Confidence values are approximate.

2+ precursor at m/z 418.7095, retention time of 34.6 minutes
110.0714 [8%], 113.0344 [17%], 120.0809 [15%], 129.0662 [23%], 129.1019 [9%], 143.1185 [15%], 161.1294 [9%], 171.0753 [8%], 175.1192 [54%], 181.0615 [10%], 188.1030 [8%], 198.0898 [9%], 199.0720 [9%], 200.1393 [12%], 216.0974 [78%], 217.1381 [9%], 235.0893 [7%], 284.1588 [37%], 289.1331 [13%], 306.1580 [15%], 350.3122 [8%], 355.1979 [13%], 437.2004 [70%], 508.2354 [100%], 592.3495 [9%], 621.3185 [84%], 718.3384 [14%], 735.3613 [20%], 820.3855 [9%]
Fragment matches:
* 508.2354 = y4
* 621.3185 = y5
* 216.0974 = b2
* 437.2004 = y3
* 175.1192 = y1
* 735.3613 = y6
* 306.1580 = y2
* 718.3384 = y6-NH3
* 289.1331 = y2-NH3
* 199.0720 = b2-NH3
* 188.1030 = a2
Possible sequences:
  TNLAMMR: confident
Modifications: none; Theoretical neutral mass: 835.4044 Da; Mass error: +0.0 ppm; Explained intensity: 67%; Species: Homo sapiens; Residues the ladder does not order: none

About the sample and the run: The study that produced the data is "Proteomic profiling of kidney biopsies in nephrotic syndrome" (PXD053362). Sample origin: Homo sapiens. Recorded for this sample: material: laser-microdissected kidney biopsy tissue (FFPE); clinical group: idiopathic nephrotic syndrome. Protein digestion was performed with trypsin. For these measurements the instrument was Orbitrap Exploris 480 and fragmentation was done by HCD.